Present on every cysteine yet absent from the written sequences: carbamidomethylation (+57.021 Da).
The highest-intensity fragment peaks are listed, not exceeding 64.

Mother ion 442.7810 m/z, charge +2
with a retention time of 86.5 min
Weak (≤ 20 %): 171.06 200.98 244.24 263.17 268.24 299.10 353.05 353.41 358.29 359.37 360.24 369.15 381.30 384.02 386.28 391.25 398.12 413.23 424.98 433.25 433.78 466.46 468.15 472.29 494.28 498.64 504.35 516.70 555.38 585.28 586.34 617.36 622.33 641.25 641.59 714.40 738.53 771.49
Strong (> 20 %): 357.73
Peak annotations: {"y2 +PK": 244.24, "y3 +F": 391.25, "y4 +L": 504.35, "y5 +L": 617.36, "y6 +P": 714.40, "y6++": 357.73, "y7 +G": 771.49, "y7++": 386.28, "b2 +LG": 171.06, "b4 +PL": 381.30, "b5 +L": 494.28, "b6 +F": 641.25, "a4": 353.41, "precursor-H2O++": 433.78}
Ranking:
- LGPLLFPK - 99%
Modifications: none; Molecular formula: C45H73N9O9; Calculated monoisotopic mass: 883.5531 Da; Intensity explained: 83%; Protein: Mitochondrial carrier protein (AB1Y20_020160, A0AB34JWA7); Protein positions: 263-270; Measured neutral mass: 883.547 Da; Order not fixed by the main ion series: P7-K8

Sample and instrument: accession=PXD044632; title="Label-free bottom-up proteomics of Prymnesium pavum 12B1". The sample derives from Prymnesium parvum. Sample conditions: strain: 12B1; material: lyophilized cell pellet; extract: tryptic peptides (urea/SDS lysate). Enzymatic digestion was performed using trypsin. Peptides were fragmented with CID and the spectra were recorded on Orbitrap Fusion. Fragment masses are of low resolution, good to about 0.5 m/z.